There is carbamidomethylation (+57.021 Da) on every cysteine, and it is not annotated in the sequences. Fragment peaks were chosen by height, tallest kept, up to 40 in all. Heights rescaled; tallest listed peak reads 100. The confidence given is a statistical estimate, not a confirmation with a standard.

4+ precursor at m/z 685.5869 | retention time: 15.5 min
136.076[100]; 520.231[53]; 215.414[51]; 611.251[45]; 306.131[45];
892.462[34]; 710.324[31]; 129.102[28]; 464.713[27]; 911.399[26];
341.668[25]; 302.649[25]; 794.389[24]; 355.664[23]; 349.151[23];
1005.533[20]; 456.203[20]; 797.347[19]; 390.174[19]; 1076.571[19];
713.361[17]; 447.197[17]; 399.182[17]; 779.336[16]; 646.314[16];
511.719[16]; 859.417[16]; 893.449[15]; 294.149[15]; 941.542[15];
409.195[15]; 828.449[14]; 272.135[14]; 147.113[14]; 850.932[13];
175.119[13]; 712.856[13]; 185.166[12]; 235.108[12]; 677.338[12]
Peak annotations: y1-H2O at 129.102; immonium Y at 136.076; y1 at 147.113; internal-YA at 235.108; b2 at 272.135; y2 at 294.149; b5^2 at 306.131; internal-YAN at 349.151; b6^2 at 355.664; b7-H2O^2 at 390.174; b7^2 at 399.182; b3 at 409.195; b8-H2O^2 at 447.197; b8^2 at 456.203; b9-NH3^2 at 511.719; b9^2 at 520.231; b5 at 611.251; y12^2 at 677.338; b6 at 710.324; y13^2 at 712.856; y13^2 iso1 at 713.361; b7-H2O at 779.336; y14^2 at 794.389; b7 at 797.347; y15^2 at 850.932; y8 at 892.462; b8 at 911.399; y9-CH4SO at 941.542; y9 at 1005.533; y10 at 1076.571
Plausible peptides:
1) RDHSDVSNQLYANYAIGKDVQAM[Oxidation]K - secure, 99%
Modifications: oxidation on M23 | Molecular formula: C116H183N35O40S | Error: +3.7 ppm | Share of listed intensity explained: 77% | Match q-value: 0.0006 | Observed mass: 2738.318 Da

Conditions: Sample species: Brachypodium distachyon. Sample details: material: leaf; health: healthy; extract: co-immunoprecipitation eluate, in-gel trypsin digest. Peptides were produced with trypsin as the protease. Note that the data were acquired on Q Exactive HF with HCD fragmentation.